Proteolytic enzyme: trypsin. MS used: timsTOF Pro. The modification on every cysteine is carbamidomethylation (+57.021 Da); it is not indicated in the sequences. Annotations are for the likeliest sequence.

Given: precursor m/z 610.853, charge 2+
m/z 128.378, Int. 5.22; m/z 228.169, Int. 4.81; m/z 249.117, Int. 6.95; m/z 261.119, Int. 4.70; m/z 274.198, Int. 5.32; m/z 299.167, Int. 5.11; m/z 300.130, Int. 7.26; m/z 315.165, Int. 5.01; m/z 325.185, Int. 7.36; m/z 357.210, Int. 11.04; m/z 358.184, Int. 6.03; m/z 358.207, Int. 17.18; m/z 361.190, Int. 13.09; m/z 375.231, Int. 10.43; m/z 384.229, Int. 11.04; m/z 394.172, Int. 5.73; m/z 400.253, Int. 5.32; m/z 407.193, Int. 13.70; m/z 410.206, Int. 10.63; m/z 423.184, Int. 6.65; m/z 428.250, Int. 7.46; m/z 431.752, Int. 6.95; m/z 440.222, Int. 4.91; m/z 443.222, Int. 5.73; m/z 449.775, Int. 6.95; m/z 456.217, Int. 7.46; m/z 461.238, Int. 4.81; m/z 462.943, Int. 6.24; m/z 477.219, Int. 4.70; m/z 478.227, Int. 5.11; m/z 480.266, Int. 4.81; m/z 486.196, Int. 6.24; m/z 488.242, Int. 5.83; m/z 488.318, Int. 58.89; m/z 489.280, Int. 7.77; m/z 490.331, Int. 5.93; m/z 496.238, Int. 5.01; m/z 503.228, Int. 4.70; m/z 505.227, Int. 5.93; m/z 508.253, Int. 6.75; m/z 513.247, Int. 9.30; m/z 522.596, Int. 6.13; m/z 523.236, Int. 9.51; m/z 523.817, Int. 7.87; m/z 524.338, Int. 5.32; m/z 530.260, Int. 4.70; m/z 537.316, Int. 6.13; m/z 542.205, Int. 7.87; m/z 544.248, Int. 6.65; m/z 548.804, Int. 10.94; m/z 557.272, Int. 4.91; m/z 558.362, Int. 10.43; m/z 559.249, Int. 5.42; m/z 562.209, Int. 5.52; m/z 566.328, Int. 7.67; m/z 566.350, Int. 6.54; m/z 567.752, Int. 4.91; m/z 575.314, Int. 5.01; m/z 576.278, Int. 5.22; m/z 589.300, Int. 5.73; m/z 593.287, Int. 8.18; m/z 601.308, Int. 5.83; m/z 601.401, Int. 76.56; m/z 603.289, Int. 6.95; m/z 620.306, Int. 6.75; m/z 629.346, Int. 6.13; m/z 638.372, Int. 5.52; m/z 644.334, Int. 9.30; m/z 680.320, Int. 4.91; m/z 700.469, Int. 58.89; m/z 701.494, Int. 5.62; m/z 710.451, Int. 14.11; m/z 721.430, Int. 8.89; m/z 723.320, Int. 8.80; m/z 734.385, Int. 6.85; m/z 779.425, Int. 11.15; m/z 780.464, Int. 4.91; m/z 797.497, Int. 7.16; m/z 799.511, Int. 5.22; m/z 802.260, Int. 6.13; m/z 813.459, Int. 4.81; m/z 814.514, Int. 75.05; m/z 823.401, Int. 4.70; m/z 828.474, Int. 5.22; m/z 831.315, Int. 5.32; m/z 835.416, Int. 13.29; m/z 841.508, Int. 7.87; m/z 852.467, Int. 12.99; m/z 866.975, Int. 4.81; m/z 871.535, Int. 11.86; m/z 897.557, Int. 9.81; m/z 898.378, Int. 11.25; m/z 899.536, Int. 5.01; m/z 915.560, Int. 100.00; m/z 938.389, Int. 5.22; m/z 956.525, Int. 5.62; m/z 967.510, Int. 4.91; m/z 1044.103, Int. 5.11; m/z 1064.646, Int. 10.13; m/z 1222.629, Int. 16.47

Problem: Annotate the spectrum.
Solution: 915.560 [y8] | 601.401 [y5] | 814.514 [y7] | 488.318 [y4] | 700.469 [y6] | 358.207 [y3-NH3] | 407.193 [b4] | 375.231 [y3] | 897.557 [y8-H2O] | 566.328 [y10-H2O 2+] | 428.250 [int. TNVI] | 620.306 [b6] | 315.165 [int. TNV] | 503.228 [b5-H2O]

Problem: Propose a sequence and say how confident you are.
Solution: ASFTNVIITVR
Certainty: 0.99

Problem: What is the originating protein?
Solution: Alpha-2-macroglobulin isoform X1 (LOC106612540, A0ABM3FAX4, Salmo salar), residues 342 to 352; the same sequence is also encoded elsewhere (other genes: 1).

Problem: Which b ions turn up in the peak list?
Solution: b4 and b6.

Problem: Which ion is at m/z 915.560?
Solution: The ion y8 accounts for m/z 915.560: the last 8 residues (TNVIITVR), charge 1+.

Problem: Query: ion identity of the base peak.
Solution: m/z 915.560: y8, the last 8 residues (TNVIITVR), charge 1+.